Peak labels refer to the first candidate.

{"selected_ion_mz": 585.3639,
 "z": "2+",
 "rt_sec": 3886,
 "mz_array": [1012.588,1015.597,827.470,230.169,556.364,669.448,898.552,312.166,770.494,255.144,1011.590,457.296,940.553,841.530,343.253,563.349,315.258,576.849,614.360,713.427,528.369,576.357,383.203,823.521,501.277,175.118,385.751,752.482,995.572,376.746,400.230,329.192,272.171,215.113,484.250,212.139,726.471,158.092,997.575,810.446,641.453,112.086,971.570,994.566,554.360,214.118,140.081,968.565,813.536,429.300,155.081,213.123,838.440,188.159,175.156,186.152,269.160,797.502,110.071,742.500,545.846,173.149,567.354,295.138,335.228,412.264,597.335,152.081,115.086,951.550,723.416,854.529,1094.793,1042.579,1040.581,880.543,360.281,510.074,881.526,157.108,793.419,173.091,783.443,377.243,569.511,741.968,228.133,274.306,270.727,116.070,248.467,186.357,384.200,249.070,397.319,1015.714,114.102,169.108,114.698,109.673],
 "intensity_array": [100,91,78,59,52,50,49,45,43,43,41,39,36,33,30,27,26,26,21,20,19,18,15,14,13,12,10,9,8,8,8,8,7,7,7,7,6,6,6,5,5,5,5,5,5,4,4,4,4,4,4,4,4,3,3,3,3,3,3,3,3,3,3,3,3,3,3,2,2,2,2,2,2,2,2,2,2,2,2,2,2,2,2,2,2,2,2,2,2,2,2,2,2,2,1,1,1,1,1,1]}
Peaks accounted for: 175.118 y1 +R | 272.171 y2 +P | 329.192 y3 +G | 400.230 y4 +A | 501.277 y5 +T | 614.360 y6 +I | 713.427 y7 +V | 827.470 y8 +N | 343.253 b1 +(+229.16)-L | 457.296 b2 +N | 556.364 b3 +V | 669.448 b4 +I | 770.494 b5 +T | 841.530 b6 +A | 898.552 b7 +G | 157.108 y1-H2O | 158.092 y1-NH3 | 255.144 y2-NH3 | 312.166 y3-NH3 | 383.203 y4-NH3 | 484.250 y5-NH3 | 597.335 y6-NH3 | 810.446 y8-NH3 | 752.482 b5-H2O | 823.521 b6-H2O | 880.543 b7-H2O | 881.526 b7-NH3 | 315.258 a1 | 429.300 a2 | 528.369 a3 | 641.453 a4 | 742.500 a5 | 813.536 a6 | 576.357 parent-H2O++ | 576.849 parent-NH3++ | 155.081 internal GP | 173.091 internal TA | 214.118 internal NV | 112.086 imm(R-NH3) | 230.169 intact tag
Sequence: (+229.16)-LNVITAGPR (very strong)
Modifications: a TMT 6/10/11-plex tag on the N-terminus
Calculated mass: 1168.7131 Da
Precursor error: +0.1 ppm
Explained intensity: 63%
Bonds covered: 8 of 8
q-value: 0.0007
Protein: Catalase (CAT, A0ABI7Z787)
Location: 89-97
Taxon: Felis catus
Precursor neutral mass: 1168.713 Da
Stretches of unproven order: none

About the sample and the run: Sample from Felis catus. The digesting enzyme was trypsin. For these measurements the instrument was Orbitrap Fusion Lumos.